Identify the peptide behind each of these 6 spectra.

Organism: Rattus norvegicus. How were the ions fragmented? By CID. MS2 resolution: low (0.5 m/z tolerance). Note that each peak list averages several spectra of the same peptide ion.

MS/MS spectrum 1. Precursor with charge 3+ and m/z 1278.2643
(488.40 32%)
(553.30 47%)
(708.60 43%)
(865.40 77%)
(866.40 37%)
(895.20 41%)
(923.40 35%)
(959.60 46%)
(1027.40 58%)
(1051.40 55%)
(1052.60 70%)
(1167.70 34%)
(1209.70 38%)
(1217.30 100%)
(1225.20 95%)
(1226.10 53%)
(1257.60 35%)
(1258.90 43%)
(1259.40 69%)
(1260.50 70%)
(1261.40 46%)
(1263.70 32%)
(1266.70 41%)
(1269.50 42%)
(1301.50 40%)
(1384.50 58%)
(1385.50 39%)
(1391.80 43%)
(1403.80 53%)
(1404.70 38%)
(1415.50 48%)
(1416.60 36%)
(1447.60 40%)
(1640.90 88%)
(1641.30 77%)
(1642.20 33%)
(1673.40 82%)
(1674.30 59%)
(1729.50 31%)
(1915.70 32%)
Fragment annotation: 1027.40 y9, 1269.50 y11 +LE, 1384.50 y12 +D, 865.40 y15++ +TED, 1915.70 y17 +GE, 1209.70 y21++, 1266.70 y22++ +N, 1391.80 y24++ +HI, 1640.90 y29++, 553.30 b5, 923.40 b9, 1051.40 b10 +Q, 1301.50 b12 +HI, 1415.50 b13 +N, 959.60 b17++, 1052.60 b19++ +GE, 1167.70 b21++ +TE, 1225.20 b22++ +D, 1403.80 b25++ +DLE, 1447.60 b26++ +S, 1673.40 b30++, 1385.50 y12 iso1, 1416.60 b13 iso1
Rank 1: SPRPDASIVQHINPFEEGETEDDLESSYSDVTIR
Estimated confidence: strong
Mods: none | Chemical formula: C163H250N44O63 | Protein match: Torsin-1A-interacting protein 1 (Tor1aip1, Q5PQX1) | Protein positions: 203-236

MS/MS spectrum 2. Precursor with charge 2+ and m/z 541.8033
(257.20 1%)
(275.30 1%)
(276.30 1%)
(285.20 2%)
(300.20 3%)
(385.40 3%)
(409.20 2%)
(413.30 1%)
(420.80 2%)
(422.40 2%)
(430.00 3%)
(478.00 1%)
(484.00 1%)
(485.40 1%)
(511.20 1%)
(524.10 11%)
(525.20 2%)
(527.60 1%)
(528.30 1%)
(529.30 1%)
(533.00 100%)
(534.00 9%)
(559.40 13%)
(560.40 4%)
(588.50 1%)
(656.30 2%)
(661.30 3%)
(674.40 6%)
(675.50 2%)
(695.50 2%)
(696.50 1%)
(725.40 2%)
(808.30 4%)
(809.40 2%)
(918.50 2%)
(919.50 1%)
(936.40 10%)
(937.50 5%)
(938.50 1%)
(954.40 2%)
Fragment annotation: 422.40 y3 +FKK, 559.40 y4 +H, 674.40 y5 +D, 430.00 y7++ +AL, 524.10 b5, 661.30 b6 +H, 808.30 b7 +F, 936.40 b8 +K, 385.40 y6-H2O++, 954.40 y8-NH3, 918.50 b8-H2O, 533.00 precursor-H2O++, 525.20 b5 iso1, 560.40 y4 iso1, 675.50 y5 iso1, 809.40 b7 iso1, 937.50 b8 iso1
Rank 1: Q(pyro)LALDHFKK
Estimated confidence: very strong
Mods: cyclisation to pyroglutamate on Q1 | Chemical formula: C51H79N13O13 | Protein match: Atlastin-3 (Atl3, Q0ZHH6) | Protein positions: 392-400

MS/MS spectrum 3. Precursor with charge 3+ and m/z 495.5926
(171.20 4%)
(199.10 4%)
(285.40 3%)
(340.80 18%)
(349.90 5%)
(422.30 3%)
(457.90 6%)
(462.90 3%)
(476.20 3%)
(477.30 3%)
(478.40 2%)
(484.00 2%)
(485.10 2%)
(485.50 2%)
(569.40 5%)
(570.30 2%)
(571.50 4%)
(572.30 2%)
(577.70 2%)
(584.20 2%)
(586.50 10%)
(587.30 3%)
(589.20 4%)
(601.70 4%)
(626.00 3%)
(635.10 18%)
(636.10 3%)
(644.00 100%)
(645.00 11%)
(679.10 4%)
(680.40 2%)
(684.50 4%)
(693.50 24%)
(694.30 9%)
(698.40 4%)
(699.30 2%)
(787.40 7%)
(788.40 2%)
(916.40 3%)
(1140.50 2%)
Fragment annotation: 422.30 y3 +FKK, 569.40 y4 +F, 285.40 y4++, 698.40 y5 +E, 349.90 y5++, 457.90 y7++ +TD, 586.50 y9++ +KE, 644.00 y10++ +D, 693.50 y11++ +V, 199.10 b2 +VV, 787.40 b7, 916.40 b8 +E, 340.80 y5-H2O++, 635.10 y10-H2O++, 684.50 y11-H2O++, 171.20 a2, 570.30 y4 iso1, 699.30 y5 iso1, 788.40 b7 iso1
Rank 1: VVDKETDEFFKK
Estimated confidence: very strong
Mods: none | Chemical formula: C68H105N15O22 | Protein match: Na(+)/H(+) exchange regulatory cofactor NHE-RF1 (Nherf1, Q9JJ19) | Protein positions: 227-238

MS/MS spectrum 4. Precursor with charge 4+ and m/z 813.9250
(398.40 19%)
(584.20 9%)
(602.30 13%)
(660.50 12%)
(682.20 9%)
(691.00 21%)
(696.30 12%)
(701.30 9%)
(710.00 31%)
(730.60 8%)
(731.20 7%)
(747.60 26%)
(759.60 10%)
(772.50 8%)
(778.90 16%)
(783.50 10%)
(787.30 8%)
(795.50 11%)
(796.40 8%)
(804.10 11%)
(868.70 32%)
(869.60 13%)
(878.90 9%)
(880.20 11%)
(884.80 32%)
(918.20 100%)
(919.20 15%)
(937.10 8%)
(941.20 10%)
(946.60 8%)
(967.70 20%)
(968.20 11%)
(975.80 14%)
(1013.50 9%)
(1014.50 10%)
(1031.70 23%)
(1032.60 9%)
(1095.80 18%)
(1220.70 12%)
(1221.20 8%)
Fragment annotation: 696.30 y6, 795.50 y7 +V, 398.40 y7++, 691.00 y12++, 747.60 y13++ +L, 804.10 y14++ +L, 868.70 y15++ +E, 918.20 y16++ +V, 967.70 y17++ +V, 1031.70 y18++ +Q, 1095.80 y19++ +Q, 730.60 y19+++, 884.80 y23+++, 946.60 y25+++ +SV, 975.80 y26+++ +S, 1013.50 y27+++ +L, 602.30 b6, 660.50 b12++, 710.00 b13++ +V, 759.60 b14++ +V, 937.10 b17++ +ELL, 584.20 b6-H2O, 787.30 b8-NH3, 1220.70 b22-H2O++
Rank 1: TNLSSVSDC(cam)VQQVVELLQEQSIVPHTTIK
Estimated confidence: very strong
Mods: carbamidomethylation on C9 | Chemical formula: C139H234N38O49S

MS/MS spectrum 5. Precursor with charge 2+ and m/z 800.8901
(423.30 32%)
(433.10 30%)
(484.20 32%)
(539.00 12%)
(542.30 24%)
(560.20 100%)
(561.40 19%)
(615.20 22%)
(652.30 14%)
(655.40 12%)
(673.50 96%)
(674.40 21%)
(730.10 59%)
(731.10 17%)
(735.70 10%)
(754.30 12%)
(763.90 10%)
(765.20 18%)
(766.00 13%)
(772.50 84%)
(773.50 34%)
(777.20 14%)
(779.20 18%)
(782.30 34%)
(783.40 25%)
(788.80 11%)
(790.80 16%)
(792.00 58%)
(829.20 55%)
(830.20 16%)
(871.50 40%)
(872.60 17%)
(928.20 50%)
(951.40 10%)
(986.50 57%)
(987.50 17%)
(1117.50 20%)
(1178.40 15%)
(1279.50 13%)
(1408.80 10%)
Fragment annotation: 423.30 y3 +TFR, 560.20 y4 +H, 673.50 y5 +L, 772.50 y6 +V, 871.50 y7 +V, 986.50 y8 +D, 1117.50 y9 +M, 652.30 y10++ +W, 484.20 b3 +Q(pyro)WW, 615.20 b4 +M, 730.10 b5 +D, 829.20 b6 +V, 928.20 b7 +V, 1178.40 b9 +LH, 1279.50 b10 +T, 542.30 y4-H2O, 655.40 y5-H2O, 754.30 y6-H2O, 792.00 precursor-H2O++, 674.40 y5 iso1, 731.10 b5 iso1, 773.50 y6 iso1, 830.20 b6 iso1, 872.60 y7 iso1, 987.50 y8 iso1
Rank 1: Q(pyro)WWMDVVLHTFR
Estimated confidence: very strong
Mods: cyclisation to pyroglutamate on Q1 | Chemical formula: C77H105N19O17S

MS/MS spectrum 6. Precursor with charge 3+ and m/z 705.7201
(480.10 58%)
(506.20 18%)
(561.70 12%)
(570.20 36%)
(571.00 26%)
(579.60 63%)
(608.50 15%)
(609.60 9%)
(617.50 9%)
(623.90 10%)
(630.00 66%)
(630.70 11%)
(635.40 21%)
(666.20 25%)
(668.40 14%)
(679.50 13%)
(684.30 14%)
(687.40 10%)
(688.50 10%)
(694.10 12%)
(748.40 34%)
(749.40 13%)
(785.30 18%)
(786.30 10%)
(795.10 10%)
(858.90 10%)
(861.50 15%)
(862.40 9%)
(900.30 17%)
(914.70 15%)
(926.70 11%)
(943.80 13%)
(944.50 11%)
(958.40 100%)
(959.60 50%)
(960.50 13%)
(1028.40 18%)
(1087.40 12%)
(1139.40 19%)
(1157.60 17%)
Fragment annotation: 900.30 y8, 1028.40 y9 +Q, 1157.60 y10 +E, 579.60 y10++, 684.30 y12++ +LP, 748.40 b6, 861.50 b7 +L, 958.40 b8 +P, 480.10 b8++, 1087.40 b9 +E, 608.50 b10++ +Q, 749.40 b6 iso1, 862.40 b7 iso1, 959.60 b8 iso1
Rank 1: QRRLHGLPEQFLYGTATK
Estimated confidence: strong
Mods: none | Chemical formula: C95H151N29O26